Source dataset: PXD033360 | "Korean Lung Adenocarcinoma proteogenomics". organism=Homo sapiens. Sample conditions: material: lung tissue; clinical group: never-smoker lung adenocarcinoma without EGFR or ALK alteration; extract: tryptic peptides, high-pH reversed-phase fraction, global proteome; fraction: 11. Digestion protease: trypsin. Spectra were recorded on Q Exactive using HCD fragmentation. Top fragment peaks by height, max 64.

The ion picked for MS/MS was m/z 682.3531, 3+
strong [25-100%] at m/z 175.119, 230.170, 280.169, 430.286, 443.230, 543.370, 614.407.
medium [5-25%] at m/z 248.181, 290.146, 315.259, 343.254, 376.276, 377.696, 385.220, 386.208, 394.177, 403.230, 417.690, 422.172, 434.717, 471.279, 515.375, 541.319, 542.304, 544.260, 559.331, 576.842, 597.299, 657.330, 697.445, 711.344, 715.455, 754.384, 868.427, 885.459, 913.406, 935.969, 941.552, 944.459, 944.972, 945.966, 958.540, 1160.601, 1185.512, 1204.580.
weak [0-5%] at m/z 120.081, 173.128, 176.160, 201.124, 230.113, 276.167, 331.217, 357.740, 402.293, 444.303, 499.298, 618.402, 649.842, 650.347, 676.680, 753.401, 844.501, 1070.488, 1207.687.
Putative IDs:
1) (tmt)-LSLATQDSDNPDLRDR (prob. 99%)
PTMs: a TMT 6/10/11-plex tag on the N-terminus
Molecular formula: C81[13C]4H142N25[15N]O32
Calculated mass: 2044.0388 Da
Precursor error: -0.6 ppm
Cleavages seen: 11 of 15
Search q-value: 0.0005
Cleavage: one end was not made by the enzyme
Stretches of unproven order: Q6-D7, S8-D9, P11-D12, L13-R14
Peak annotations: 173.13 = internal SL-CO | 175.12 = y1 | 201.12 = internal SL | 230.11 = internal TQ | 230.17 = intact tag | 280.17 = y4^2 | 290.15 = y2 | 315.26 = a1 | 343.25 = b1 | 377.70 = y6-NH3^2 | 385.22 = internal DLR | 386.21 = y6^2 | 402.29 = a2 | 430.29 = b2 | 434.72 = y7-NH3^2 | 443.23 = y7^2 | 515.38 = a3 | 541.32 = y4-H2O | 542.30 = y4-NH3 | 543.37 = b3 | 544.26 = y9^2 | 559.33 = y4 | 597.30 = internal PDLRD | 614.41 = b4 | 657.33 = y5-NH3 | 676.68 = prec-NH3^3 | 697.45 = b5-H2O | 715.46 = b5 | 753.40 = y6-H2O | 754.38 = y6-NH3 | 868.43 = y7-NH3 | 885.46 = y7 | 935.97 = b15^2 | 958.54 = b7 | 1070.49 = y9-NH3 | 1160.60 = b9 | 1185.51 = y10-NH3